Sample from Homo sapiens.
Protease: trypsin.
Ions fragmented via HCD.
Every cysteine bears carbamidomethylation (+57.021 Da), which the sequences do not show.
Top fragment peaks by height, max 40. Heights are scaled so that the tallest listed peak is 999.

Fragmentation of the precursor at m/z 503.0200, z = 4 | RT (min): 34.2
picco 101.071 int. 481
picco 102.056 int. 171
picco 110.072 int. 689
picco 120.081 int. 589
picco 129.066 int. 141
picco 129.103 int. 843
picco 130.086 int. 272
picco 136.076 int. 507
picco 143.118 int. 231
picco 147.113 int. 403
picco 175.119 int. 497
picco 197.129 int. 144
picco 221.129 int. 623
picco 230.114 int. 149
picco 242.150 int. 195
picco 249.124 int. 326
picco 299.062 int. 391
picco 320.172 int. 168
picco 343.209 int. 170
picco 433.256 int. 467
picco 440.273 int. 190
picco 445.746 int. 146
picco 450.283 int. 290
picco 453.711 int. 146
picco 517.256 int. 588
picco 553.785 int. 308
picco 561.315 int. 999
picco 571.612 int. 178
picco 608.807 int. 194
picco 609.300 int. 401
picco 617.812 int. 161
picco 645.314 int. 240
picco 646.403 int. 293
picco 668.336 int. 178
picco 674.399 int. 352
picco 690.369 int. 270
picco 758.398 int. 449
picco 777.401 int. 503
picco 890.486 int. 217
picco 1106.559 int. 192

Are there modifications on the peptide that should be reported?
Nope.

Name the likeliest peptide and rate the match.
RYLQLTQSELSSYHRK, probability 99%

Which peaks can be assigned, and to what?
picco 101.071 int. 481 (immonium Q)
picco 102.056 int. 171 (immonium E)
picco 110.072 int. 689 (immonium H)
picco 120.081 int. 589 (none)
picco 129.066 int. 141 (none)
picco 129.103 int. 843 (y_1-H2O)
picco 130.086 int. 272 (y_1-NH3)
picco 136.076 int. 507 (immonium Y)
picco 143.118 int. 231 (none)
picco 147.113 int. 403 (y_1)
picco 175.119 int. 497 (none)
picco 197.129 int. 144 (none)
picco 221.129 int. 623 (none)
picco 230.114 int. 149 (int(TQ))
picco 242.150 int. 195 (int(LQ))
picco 249.124 int. 326 (none)
picco 299.062 int. 391 (none)
picco 320.172 int. 168 (b_2)
picco 343.209 int. 170 (none)
picco 433.256 int. 467 (b_3)
picco 440.273 int. 190 (y_3)
picco 445.746 int. 146 (y_7++)
picco 450.283 int. 290 (none)
picco 453.711 int. 146 (none)
picco 517.256 int. 588 (none)
picco 553.785 int. 308 (y_9++)
picco 561.315 int. 999 (b_4)
picco 571.612 int. 178 (none)
picco 608.807 int. 194 (y_10-H2O++)
picco 609.300 int. 401 (y_10-NH3++)
picco 617.812 int. 161 (y_10++)
picco 645.314 int. 240 (none)
picco 646.403 int. 293 (a_5)
picco 668.336 int. 178 (y_11++)
picco 674.399 int. 352 (b_5)
picco 690.369 int. 270 (y_5)
picco 758.398 int. 449 (none)
picco 777.401 int. 503 (y_6)
picco 890.486 int. 217 (y_7)
picco 1106.559 int. 192 (y_9)

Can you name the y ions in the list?
y1, y3, y5, y6, y7, y9, y10 and y11.

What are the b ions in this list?
b2, b3, b4 and b5.

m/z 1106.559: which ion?
Assignment for m/z 1106.559: y_9, i.e. the last 9 residues (SELSSYHRK), charge 1+.

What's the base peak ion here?
m/z 561.315 corresponds to b_4, i.e. the first 4 residues (RYLQ), charge 1+.